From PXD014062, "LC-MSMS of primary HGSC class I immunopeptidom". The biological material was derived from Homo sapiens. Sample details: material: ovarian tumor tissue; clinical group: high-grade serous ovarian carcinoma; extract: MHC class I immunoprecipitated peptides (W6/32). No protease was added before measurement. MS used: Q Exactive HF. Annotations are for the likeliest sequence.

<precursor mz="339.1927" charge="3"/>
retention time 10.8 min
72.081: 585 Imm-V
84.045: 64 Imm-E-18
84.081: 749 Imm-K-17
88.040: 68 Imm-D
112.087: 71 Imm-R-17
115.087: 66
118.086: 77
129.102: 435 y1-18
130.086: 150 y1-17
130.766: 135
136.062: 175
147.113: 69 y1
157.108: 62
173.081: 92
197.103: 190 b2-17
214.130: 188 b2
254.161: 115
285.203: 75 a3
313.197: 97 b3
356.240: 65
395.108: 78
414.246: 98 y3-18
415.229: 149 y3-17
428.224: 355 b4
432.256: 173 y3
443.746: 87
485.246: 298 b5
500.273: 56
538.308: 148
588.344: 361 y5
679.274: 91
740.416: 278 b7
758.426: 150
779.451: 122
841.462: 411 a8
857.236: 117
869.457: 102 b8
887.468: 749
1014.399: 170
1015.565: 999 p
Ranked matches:
1. GRVDGVREK, confident
Molecular formula: C41H74N16O14
Mass error: -0.8 ppm
Share of listed intensity explained: 70%
Bonds covered: 7 of 8
Species: Homo sapiens
Measured neutral mass: 1014.556 Da